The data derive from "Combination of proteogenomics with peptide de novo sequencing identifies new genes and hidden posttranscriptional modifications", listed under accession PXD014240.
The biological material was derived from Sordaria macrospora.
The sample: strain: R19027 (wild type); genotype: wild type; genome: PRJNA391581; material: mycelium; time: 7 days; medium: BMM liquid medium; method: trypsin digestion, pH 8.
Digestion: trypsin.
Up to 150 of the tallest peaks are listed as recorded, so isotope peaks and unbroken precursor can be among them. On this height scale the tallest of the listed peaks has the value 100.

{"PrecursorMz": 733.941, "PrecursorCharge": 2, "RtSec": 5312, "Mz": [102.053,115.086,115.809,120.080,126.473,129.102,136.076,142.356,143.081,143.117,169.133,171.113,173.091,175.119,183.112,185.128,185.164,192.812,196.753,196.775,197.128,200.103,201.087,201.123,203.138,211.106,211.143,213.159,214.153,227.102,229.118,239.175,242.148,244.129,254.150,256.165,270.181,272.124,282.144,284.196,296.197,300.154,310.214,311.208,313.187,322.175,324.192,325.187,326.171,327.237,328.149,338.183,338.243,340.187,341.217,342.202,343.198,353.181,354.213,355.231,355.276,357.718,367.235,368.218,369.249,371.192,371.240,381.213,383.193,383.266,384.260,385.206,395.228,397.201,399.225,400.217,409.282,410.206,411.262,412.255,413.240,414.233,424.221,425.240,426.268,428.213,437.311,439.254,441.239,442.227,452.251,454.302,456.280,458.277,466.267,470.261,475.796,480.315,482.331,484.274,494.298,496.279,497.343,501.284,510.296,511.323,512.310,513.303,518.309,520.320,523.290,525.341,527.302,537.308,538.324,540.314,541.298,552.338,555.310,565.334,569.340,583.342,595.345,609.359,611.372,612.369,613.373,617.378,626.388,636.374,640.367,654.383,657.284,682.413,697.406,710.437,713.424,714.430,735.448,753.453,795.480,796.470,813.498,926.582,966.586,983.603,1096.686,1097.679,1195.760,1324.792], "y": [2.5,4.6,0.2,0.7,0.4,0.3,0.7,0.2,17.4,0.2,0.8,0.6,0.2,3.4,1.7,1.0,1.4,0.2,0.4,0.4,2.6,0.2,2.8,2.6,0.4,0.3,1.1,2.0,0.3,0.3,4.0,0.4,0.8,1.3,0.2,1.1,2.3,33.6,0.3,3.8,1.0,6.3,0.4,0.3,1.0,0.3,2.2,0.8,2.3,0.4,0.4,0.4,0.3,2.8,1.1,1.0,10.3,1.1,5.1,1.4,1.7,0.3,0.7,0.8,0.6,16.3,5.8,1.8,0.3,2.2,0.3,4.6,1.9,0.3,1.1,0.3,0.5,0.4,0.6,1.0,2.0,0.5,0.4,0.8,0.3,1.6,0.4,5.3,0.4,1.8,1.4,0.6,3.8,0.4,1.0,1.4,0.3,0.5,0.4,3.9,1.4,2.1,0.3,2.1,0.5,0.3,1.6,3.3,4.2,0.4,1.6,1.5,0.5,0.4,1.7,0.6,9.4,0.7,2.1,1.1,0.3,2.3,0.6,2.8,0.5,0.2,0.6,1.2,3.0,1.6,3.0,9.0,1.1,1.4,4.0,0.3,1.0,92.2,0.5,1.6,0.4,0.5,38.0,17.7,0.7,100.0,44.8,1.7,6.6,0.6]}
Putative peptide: AAEVLGLVPVFPVR
Estimated confidence: very strong, 99%
Modified residues: none
Formula: C70H115N17O17
Share of listed intensity explained: 85%
Protein match: OBG-type G domain-containing protein (SMACR_06550, A0A8S8ZW52)
Protein positions: 329-342
Taxon: Sordaria macrospora
Measured neutral mass: 1465.867 Da
Residues whose order the peaks leave open: P12-V13
Peak labels: y1+ 175.12 | y3+ 371.24 | y4+ 518.31 | y5+ 617.38 | y6+ 714.43 | y7+ 813.50 | y8+ 926.58 | y9+ 983.60 | y10+ 1096.69 | y11+ 1195.76 | y12+ 1324.79 | b2+ 143.08 | b3+ 272.12 | b4+ 371.19 | b5+ 484.27 | b6+ 541.30 | b7+ 654.38 | b8+ 753.45 | y3-NH3+ 354.21 | y4-NH3+ 501.28 | y6-NH3+ 697.41 | y7-NH3+ 796.47 | y9-NH3+ 966.59 | b4-H2O+ 353.18 | b5-H2O+ 466.27 | b6-H2O+ 523.29 | b7-H2O+ 636.37 | a2+ 115.09 | a3+ 244.13 | a4+ 343.20 | a5+ 456.28 | a6+ 513.30 | a7+ 626.39 | internal LG-CO 143.12 | internal VP-CO 169.13 | internal LG 171.11 | internal AE-CO 173.09 | internal VL-CO 185.16 | internal VP 197.13 | internal AE 201.09 | internal EV-CO 201.12 | internal EV-H2O 211.11 | internal VL 213.16 | internal EV 229.12 | internal VLG 270.18 | internal AEV-H2O 282.14 | internal LGL 284.20 | internal VPV 296.20 | internal AEV 300.15 | internal LVP 310.21 | internal EVL-H2O 324.19 | internal EVL 342.20 | internal GLVP 367.24 | internal VLGL 383.27 | internal EVLG 399.23 | internal LVPV 409.28 | internal AEVL 413.24 | internal PVFPV 540.31 | immonium F 120.08 | y10+ isotope 1097.68